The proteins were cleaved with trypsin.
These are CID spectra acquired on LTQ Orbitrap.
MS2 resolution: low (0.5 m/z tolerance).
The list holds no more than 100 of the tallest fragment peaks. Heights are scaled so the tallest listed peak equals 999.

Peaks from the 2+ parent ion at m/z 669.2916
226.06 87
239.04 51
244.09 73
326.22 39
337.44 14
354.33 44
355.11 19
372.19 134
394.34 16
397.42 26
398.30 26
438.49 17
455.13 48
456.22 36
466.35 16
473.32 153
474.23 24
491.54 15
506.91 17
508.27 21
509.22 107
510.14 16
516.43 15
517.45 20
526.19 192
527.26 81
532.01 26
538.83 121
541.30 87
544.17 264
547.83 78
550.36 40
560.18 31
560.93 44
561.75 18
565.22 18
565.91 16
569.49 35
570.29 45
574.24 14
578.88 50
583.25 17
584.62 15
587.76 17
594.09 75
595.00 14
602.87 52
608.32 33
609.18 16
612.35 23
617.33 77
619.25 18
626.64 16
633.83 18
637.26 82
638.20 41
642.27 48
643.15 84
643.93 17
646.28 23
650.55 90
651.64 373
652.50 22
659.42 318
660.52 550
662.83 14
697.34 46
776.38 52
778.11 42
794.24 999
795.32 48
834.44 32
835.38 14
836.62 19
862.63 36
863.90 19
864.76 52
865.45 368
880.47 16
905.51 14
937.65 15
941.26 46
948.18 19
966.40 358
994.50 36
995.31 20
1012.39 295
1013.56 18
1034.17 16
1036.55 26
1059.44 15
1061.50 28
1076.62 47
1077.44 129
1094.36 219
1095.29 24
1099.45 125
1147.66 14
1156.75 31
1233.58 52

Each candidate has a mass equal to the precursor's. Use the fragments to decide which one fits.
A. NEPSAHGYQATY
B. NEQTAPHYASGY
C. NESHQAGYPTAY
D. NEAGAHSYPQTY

B
Matching the b and y ions to the spectrum gives 7 for A, 23 for B, 7 for C and 9 for D.

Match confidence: 99%
Fragment assignments: b2-H2O 226.06 | y2 239.04 | b2 244.09 | y3 326.22 | b3 372.19 | b4-H2O 455.13 | b4 473.32 | b4 iso1 474.23 | b5-H2O 526.19 | y10-H2O^2+ 538.83 | b5 544.17 | y10^2+ 547.83 | y5 560.18 | y11^2+ 612.35 | parent-H2O^2+ 660.52 | y6 697.34 | y7-H2O 776.38 | y7 794.24 | y7 iso1 795.32 | y8 865.45 | b8 941.26 | y9 966.40 | b9-H2O 994.50 | b9 1012.39 | b9 iso1 1013.56 | y10-NH3 1077.44 | y10 1094.36 | y10 iso1 1095.29 | b10 1099.45